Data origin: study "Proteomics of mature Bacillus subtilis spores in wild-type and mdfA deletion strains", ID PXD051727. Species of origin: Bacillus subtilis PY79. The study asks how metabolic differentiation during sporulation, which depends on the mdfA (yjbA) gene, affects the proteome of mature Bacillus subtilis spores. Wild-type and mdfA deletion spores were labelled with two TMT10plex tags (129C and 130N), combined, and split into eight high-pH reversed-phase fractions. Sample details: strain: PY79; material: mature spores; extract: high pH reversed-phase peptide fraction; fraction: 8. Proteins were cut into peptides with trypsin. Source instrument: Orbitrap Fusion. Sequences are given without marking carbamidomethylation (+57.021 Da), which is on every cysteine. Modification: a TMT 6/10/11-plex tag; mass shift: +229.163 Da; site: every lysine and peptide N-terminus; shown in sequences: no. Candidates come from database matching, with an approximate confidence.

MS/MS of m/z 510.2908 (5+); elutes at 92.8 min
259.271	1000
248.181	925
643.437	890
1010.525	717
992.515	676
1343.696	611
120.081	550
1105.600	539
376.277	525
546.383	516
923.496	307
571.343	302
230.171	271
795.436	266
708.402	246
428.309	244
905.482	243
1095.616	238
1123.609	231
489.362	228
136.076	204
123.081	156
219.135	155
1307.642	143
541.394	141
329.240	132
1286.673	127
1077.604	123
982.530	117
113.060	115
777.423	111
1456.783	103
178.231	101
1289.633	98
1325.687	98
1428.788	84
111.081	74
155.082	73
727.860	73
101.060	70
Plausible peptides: {"AAAQHSQSLYGLFTSIPGLK": "near certain"}
Mods: only the fixed ones; Molecular formula: C111[13C]8H189N27[15N]2O32; Precursor mass error: -3.4 ppm; Share of listed intensity explained: 70%; Protein match: Acetoin:2,6-dichlorophenolindophenol oxidoreductase subunit beta (acoB, O34591); Residues: 138-157; Species: Bacillus subtilis; Order not fixed by the main ion series: A1-Q4, F13-I16
Peak assignments: 643.437 y(4); 1010.525 b(8); 992.515 b(8)-H2O; 1343.696 b(11); 120.081 imm(F); 1105.600 b(9)-H2O; 376.277 y(1); 546.383 y(3); 923.496 b(7); 571.343 b(4); 230.171 whole tag; 795.436 b(6); 708.402 b(5); 905.482 b(7)-H2O; 1095.616 a(9); 1123.609 b(9); 489.362 y(2); 136.076 imm(Y); 1286.673 b(10); 982.530 a(8); 777.423 b(6)-H2O; 1456.783 b(12); 1325.687 b(11)-H2O; 1428.788 a(12); 155.082 internal PG